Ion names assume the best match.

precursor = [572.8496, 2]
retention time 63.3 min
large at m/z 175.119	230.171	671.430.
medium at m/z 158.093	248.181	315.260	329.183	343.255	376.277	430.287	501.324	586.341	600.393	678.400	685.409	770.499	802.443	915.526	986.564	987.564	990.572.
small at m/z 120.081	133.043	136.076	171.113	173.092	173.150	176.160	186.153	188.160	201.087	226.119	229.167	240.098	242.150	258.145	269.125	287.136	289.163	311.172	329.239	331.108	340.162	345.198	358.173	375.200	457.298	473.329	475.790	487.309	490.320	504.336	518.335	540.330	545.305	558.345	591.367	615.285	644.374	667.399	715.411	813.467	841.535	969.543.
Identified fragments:
mz,ion
175.119,y1
375.200,y3
545.305,y5
644.374,y6
715.411,y7
802.443,y8
343.255,b1
430.287,b2
501.324,b3
600.393,b4
671.430,b5
770.499,b6
841.535,b7
158.093,y1-NH3
287.136,y2-NH3
358.173,y3-NH3
315.260,a1
473.329,a3
171.113,internal AV
173.092,internal AE-CO
201.087,internal AE
242.150,internal AVA
258.145,internal SAV
329.183,internal SAVA
230.171,tag ion
Proposed peptide: (+229.16)-ISAVAVAER
Estimated confidence: confident, 99%
Modified residues: a TMT 6/10/11-plex tag on the N-terminus
Molecular formula: C47[13C]4H90N13[15N]O15
Calculated monoisotopic mass: 1143.6815 Da
From protein: ATP-dependent RNA helicase A (Dhx9, O70133)
Protein positions: 450-458
Protein's organism: Mus musculus

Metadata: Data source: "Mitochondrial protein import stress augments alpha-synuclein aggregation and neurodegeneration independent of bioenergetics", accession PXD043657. organism=Mus musculus. Sample details: material: spinal cord, Triton X-100 insoluble fraction; extract: 0.5% Triton X-100 insoluble fraction. The peptides result from digestion with trypsin. Spectra were acquired on Orbitrap Fusion Lumos.